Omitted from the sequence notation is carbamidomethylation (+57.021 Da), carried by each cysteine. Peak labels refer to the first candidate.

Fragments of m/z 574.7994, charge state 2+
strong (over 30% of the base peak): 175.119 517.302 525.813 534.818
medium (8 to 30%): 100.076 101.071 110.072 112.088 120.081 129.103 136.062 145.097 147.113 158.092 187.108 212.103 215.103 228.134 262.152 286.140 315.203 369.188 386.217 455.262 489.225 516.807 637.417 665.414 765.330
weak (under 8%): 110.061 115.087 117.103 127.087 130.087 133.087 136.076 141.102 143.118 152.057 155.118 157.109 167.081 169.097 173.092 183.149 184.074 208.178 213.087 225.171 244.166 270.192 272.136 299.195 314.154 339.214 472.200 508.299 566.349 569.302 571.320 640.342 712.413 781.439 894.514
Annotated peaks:
175.119: y1 +R
386.217: y3 +PN
712.413: y6 +NIV
270.192: b2 +RL
157.109: y1-18
158.092: y1-17
272.136: y2-17
369.188: y3-17
781.439: y7-98
894.514: y8-98
339.214: b3-98
566.349: b5-98
665.414: b6-98
525.813: p-98^2
112.088: imm. R-17
Top candidate: RLS(+79.97)NIVPNR [secure, 99%]
PTMs: phosphorylation on S3
Elemental formula: C45H82N17O16P
Monoisotopic mass: 1147.5863 Da
Mass error: -1.8 ppm
Share of listed intensity explained: 35%
Bond coverage: 4 of 8
Observed mass: 1147.584 Da

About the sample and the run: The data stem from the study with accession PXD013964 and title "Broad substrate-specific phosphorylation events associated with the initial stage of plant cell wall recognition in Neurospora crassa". Species: Neurospora crassa. Experimental condition: strain: FGSC 2489; genotype: wild type; medium: Vogel's salts, pre-grown on 2% sucrose; treatment: D-xylose; dose: 2 mM; time: 2 minute; extract: IMAC phosphopeptide enrichment. These spectra were measured on Q Exactive.